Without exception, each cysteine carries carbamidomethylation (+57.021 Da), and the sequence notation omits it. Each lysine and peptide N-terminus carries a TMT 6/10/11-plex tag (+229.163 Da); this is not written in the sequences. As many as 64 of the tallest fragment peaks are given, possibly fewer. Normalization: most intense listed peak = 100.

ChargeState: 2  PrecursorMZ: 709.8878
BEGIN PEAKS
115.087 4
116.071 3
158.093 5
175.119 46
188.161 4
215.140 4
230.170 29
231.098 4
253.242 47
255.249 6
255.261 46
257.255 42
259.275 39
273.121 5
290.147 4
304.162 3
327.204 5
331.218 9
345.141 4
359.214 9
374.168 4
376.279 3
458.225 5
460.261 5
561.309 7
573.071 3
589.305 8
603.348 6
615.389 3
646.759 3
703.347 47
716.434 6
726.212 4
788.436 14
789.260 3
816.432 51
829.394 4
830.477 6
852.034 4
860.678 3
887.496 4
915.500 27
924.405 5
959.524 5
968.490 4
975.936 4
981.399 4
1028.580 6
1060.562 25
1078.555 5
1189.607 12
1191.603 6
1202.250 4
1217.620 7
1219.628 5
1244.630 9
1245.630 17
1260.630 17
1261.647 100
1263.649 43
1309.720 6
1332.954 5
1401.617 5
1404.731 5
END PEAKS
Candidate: ETENLVLTDR
How sure: secure
Modifications: only the fixed ones | Bond coverage: 9 of 9 | Protein: Rootletin (MGAL_10B000947, A0A8B6DRF6) | Position in protein: 5-14 | Organism: Mytilus galloprovincialis | Order not fixed by the main ion series: none
Identified fragments: y1-NH3 = 158.093, y1 = 175.119, cleaved tag = 230.170, y2-NH3 = 273.121, y2 = 290.147, int(NLV) = 327.204, a1 = 331.218, int(TEN) = 345.141, b1 = 359.214, y3-NH3 = 374.168, int(TENL) = 458.225, b2 = 460.261, a3 = 561.309, b3 = 589.305, y5 = 603.348, b4 = 703.347, y6 = 716.434, a5 = 788.436, b5 = 816.432, y7 = 830.477, b6 = 915.500, y8 = 959.524, b7 = 1028.580, y9 = 1060.562

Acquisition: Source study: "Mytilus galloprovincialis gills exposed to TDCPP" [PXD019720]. The biological material was derived from Mytilus galloprovincialis. Experimental condition: run type: fraction series; material: gills; mixed conditions: control, solvent control (acetone) and TDCPP 10 µg/L at 7 and 28 days; extract: high pH reversed-phase peptide fraction; fraction: fraction 1. The proteins had been digested by trypsin. Which instrument? LTQ Orbitrap Elite.